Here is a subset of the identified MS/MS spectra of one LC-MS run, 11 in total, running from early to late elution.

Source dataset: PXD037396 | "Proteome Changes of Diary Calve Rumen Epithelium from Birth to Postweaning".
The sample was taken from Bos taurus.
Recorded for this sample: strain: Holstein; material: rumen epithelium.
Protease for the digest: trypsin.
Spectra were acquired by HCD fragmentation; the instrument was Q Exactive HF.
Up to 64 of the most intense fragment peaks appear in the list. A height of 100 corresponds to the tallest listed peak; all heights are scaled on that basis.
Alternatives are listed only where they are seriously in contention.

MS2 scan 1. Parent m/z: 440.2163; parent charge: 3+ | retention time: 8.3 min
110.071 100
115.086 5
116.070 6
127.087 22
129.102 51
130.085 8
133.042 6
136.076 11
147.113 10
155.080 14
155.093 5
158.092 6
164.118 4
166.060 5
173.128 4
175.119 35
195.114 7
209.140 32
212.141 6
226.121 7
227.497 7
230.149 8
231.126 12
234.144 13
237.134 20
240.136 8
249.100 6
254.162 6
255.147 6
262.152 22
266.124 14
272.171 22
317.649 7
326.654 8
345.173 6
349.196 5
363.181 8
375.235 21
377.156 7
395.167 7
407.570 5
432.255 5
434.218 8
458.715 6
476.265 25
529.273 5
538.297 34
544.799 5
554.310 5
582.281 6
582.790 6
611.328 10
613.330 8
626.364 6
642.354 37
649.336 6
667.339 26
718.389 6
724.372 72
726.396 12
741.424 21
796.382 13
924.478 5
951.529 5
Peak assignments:
175.119,y1 +R
262.152,y2 +S
375.235,y3 +I
538.297,y4 +Y
667.339,y5 +E
796.382,y6 +E
924.478,y7 +K
266.124,b2 +HQ
395.167,b3 +E
326.654,b5(2+) +KE
158.092,y1-NH3
649.336,y5-H2O
582.281,y9-H2O(2+)
249.100,b2-NH3
377.156,b3-H2O
317.649,b5-H2O(2+)
434.218,parent-H2O(3+)
110.071,immonium H
136.076,immonium Y
Ranked matches:
1) HQEKEEYISR (firm)
Precursor mass error: -3.2 ppm
Neutral mass: 1317.627 Da

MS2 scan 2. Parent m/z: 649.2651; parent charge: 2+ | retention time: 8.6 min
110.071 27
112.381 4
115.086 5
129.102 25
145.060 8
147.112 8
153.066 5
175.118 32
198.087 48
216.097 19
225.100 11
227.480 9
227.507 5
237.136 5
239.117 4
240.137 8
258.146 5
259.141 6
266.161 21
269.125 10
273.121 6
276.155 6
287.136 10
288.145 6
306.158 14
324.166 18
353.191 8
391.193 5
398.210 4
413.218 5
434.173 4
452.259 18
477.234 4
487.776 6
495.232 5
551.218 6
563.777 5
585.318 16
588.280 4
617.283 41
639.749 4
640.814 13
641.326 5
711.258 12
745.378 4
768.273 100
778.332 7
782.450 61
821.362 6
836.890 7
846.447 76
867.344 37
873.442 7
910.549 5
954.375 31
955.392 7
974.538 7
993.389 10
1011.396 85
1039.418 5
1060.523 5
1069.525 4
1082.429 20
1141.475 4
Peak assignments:
175.118,y1 +R
391.193,y3 +SE
551.218,y4 +C(+57.02)
711.258,y5 +C(+57.02)
768.273,y6 +G
867.344,y7 +V
434.173,y7(2+)
954.375,y8 +S
1011.396,y9 +G
1082.429,y10 +A
145.060,b2 +GS
216.097,b3 +A
287.136,b4 +A
993.389,y9-H2O
198.087,b3-H2O
269.125,b4-H2O
259.141,a4
Ranked matches:
1) GSAAGSVGC(+57.02)C(+57.02)SER (firm)
Precursor mass error: -2.3 ppm
Neutral mass: 1296.516 Da

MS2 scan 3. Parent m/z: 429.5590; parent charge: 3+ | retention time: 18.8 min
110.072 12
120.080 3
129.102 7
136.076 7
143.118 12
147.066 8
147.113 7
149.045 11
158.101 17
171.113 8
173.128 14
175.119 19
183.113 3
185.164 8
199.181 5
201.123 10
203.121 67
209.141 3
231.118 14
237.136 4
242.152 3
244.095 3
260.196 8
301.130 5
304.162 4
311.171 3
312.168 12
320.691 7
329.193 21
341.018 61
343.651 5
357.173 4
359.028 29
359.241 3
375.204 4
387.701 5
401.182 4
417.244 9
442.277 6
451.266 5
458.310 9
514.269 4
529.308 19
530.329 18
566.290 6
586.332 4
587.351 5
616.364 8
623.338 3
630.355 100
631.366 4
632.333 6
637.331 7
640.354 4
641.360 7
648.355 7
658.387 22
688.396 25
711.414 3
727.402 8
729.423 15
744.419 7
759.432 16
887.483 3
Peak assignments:
175.119,y1 +R
451.266,y3 +IY
566.290,y4 +D
637.331,y5 +A
387.701,y6(2+) +H
887.483,y7 +I
375.204,y9(3+) +HV
301.130,b2 +YH
632.333,b5-H2O
110.072,immonium H
136.076,immonium Y
Ranked matches:
1) YHVIHADIYR (good)
Precursor mass error: -1.2 ppm
Neutral mass: 1285.655 Da

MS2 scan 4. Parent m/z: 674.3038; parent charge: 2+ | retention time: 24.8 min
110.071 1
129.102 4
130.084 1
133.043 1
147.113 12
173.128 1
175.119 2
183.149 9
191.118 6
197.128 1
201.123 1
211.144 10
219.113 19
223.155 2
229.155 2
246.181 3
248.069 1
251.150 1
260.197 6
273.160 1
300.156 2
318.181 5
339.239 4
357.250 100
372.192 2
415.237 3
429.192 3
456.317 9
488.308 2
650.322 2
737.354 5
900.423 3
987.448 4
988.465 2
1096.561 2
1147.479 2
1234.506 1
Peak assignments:
175.119,y1 +R
650.322,y6
737.354,y7 +S
900.423,y8 +Y
987.448,y9 +S
1147.479,y10 +C(+57.02)
1234.506,y11 +S
201.123,b2 +LS
173.128,a2
133.043,immonium C(cam)
Ranked matches:
1) LSC(+57.02)SYSGFSSPR (good)
Precursor mass error: +0.4 ppm
Neutral mass: 1346.593 Da

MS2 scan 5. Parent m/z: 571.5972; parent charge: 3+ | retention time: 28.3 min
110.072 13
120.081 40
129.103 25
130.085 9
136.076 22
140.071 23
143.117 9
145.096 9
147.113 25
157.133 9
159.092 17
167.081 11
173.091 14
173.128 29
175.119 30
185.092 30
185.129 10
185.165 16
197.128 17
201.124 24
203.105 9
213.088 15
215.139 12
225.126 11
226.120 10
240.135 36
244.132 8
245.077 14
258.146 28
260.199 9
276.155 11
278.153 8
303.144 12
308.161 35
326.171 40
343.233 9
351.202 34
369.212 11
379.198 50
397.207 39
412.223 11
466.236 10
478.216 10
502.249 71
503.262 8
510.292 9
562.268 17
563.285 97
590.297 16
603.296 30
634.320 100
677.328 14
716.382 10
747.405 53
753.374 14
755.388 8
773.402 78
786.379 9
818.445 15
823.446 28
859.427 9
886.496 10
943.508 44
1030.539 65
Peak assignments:
147.113,y1 +K
260.199,y2 +L
753.374,y6
677.328,y11(2+)
129.103,y1-H2O
130.085,y1-NH3
213.088,b2-H2O
203.105,a2
136.076,immonium Y
Ranked matches:
1) ETEDELDKYSENLK (good)
Precursor mass error: -5.3 ppm
Neutral mass: 1711.770 Da
Further peaks fit a co-eluting peptide: ISGLGLTPEEK (2+, m/z 572.31): b2 201.124, b3 258.146, y2 276.155, y4 502.249, y5 603.296, y6 716.382, y7 773.402, y9 943.508, y10 1030.539

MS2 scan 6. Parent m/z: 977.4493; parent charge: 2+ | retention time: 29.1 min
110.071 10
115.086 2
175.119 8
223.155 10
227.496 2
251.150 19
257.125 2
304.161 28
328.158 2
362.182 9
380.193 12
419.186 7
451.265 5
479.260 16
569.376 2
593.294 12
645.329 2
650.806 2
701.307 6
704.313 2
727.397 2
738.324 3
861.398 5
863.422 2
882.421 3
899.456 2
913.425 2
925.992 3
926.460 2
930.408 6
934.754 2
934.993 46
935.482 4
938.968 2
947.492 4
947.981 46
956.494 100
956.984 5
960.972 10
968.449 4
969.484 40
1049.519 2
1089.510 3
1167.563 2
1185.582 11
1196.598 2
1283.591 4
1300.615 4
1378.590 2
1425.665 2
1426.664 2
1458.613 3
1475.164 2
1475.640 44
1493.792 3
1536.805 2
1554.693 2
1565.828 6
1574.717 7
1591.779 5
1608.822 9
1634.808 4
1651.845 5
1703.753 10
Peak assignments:
175.119,y1 +R
645.329,y6
861.398,y8 +SE
1089.510,y10 +LD
1378.590,y12 +C(+57.02)E
1475.640,y13 +P
738.324,y13(2+)
1574.717,y14 +V
1703.753,y15 +E
251.150,b2 +HL
380.193,b3 +E
479.260,b4 +V
1458.613,y13-NH3
362.182,b3-H2O
223.155,a2
451.265,a4
968.449,parent-H2O(2+)
110.071,immonium H
Ranked matches:
1) HLEVPC(+57.02)ELDSETSQGPR (firm)
Precursor mass error: -2.9 ppm
Neutral mass: 1952.884 Da

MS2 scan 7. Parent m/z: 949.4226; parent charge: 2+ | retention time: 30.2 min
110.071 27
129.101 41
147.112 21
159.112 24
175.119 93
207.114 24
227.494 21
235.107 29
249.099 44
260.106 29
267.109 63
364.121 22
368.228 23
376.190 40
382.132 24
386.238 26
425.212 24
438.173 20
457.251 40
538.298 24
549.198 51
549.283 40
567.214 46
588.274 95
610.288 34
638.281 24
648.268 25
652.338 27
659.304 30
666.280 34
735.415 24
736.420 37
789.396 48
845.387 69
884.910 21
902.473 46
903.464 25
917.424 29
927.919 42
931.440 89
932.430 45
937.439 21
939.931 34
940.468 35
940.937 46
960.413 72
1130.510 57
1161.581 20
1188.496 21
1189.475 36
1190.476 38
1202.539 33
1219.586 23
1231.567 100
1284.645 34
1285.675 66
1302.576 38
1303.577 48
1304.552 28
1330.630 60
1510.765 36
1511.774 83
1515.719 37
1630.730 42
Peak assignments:
175.119,y1 +R
425.212,y3 +SY
538.298,y4 +L
652.338,y5 +N
789.396,y6 +H
902.473,y7 +L
1161.581,y9 +C(+57.02)V
159.112,a2
917.424,parent-CH4SO(2+)
110.071,immonium H
Ranked matches:
1) SVENC(+57.02)M(+15.99)C(+57.02)VLHNLSYR (good)
Precursor mass error: +1.4 ppm
Neutral mass: 1896.831 Da

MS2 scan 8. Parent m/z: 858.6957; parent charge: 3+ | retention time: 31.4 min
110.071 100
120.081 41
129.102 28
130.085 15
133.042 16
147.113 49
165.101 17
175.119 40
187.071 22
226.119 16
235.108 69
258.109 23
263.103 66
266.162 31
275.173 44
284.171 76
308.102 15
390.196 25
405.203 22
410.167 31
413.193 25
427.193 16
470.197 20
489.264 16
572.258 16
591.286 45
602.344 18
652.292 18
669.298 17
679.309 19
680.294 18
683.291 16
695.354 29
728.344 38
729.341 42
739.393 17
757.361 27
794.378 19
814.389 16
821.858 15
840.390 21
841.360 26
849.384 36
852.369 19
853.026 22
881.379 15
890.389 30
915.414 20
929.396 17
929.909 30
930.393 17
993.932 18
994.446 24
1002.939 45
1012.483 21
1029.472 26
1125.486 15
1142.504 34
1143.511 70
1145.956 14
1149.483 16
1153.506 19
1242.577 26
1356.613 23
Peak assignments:
147.113,y1 +K
284.171,y2 +H
757.361,y6
1153.506,y9 +C(+57.02)HV
821.858,y13(2+)
890.389,y14(2+) +H
1002.939,y16(2+) +PQ
263.103,b2 +DF
410.167,b3 +F
1145.956,b18(2+)
129.102,y1-H2O
130.085,y1-NH3
266.162,y2-H2O
881.379,y14-H2O(2+)
993.932,y16-H2O(2+)
994.446,y16-NH3(2+)
235.108,a2
853.026,parent-NH3(3+)
110.071,immonium H
120.081,immonium F
133.042,immonium C(cam)
Ranked matches:
1) DFFC(+57.02)PQHSEC(+57.02)IC(+57.02)HVC(+57.02)VVDHK (good)
Precursor mass error: -2.2 ppm
Neutral mass: 2573.065 Da
Further peaks fit a co-eluting peptide: ADATNVNNWHWTER (2+, m/z 857.39): y1 175.119, b2 187.071, b3 258.109, y4 591.286, y5 728.344, y8 1142.504

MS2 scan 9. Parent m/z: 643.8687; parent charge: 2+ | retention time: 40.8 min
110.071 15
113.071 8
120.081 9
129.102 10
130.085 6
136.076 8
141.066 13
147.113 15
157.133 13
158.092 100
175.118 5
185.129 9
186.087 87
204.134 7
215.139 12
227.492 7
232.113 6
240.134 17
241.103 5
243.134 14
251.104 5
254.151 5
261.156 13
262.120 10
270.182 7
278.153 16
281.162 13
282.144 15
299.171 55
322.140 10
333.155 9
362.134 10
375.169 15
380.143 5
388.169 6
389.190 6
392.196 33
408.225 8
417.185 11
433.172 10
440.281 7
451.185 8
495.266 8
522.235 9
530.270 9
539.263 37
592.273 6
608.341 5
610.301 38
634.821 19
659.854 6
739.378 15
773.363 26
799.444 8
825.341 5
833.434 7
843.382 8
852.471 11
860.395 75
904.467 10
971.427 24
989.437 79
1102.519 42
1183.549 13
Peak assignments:
147.113,y1 +K
833.434,y7
904.467,y8 +A
270.182,b3 +VGL
130.085,y1-NH3
129.102,a2
Ranked matches:
1) VGLLATLQDTQK (good)
Precursor mass error: -1.0 ppm
Neutral mass: 1285.723 Da
Further peaks fit a co-eluting peptide: NALESYAFNMK (2+, m/z 644.31): b2 186.087, y2 278.153, b3 299.171, y3 392.196, y4 539.263, y5 610.301, y6 773.363, y7 860.395, y8 989.437, y9 1102.519

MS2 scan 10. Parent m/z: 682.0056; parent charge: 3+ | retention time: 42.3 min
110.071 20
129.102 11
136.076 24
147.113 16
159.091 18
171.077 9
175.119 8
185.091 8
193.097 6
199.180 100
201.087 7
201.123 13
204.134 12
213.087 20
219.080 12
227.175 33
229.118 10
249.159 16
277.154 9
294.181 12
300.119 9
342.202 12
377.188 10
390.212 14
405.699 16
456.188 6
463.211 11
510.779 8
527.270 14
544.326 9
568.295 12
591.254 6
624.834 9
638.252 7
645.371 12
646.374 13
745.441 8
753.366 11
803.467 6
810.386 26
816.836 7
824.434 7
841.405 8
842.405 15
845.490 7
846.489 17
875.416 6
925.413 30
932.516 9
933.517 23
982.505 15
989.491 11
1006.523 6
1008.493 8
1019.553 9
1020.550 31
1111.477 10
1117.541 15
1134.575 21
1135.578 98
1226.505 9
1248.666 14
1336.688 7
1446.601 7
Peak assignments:
175.119,y1 +R
824.434,y8
982.505,y10 +GT
277.154,b2 +YL
249.159,a2
110.071,immonium H
136.076,immonium Y
159.091,immonium W
Ranked matches:
1) YLLGTC(+57.02)PAWGTGAAVHVDR (good)
Precursor mass error: -2.3 ppm
Neutral mass: 2042.995 Da

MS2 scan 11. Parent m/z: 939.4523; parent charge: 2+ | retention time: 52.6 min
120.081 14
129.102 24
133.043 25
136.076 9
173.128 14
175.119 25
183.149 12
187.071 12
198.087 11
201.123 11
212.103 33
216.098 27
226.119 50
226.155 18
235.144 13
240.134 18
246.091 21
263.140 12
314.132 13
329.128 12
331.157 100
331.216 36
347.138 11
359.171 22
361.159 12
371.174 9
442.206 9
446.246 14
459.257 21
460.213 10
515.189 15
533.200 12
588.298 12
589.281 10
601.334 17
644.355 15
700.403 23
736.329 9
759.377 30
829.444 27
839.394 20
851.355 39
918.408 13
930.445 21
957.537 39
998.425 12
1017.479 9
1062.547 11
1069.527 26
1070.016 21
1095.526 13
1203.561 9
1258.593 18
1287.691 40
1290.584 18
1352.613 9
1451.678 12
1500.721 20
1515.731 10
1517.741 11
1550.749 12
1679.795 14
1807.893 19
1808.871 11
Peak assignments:
175.119,y1 +R
331.216,y2 +R
446.246,y3 +D
1517.741,y12
759.377,y12(2+)
839.394,y13(2+) +C(+57.02)
201.123,b2 +SL
918.408,y7-NH3
1017.479,y8-NH3
1203.561,y9-NH3
1290.584,y10-NH3
1500.721,y12-NH3
173.128,a2
930.445,parent-H2O(2+)
371.174,internal-LC(+57.02)P
133.043,immonium C(cam)
Ranked matches:
1) SLC(+57.02)PISWVSTWDDRR (good)
Precursor mass error: +0.5 ppm
Neutral mass: 1876.890 Da
Further peaks fit a co-eluting peptide: ADMNTFPNFTFEDPKFEVVEKPQS (3+, m/z 939.78): b2 187.071, y4 459.257, b5 533.200, y5 588.298, y9 1062.547, y11 1287.691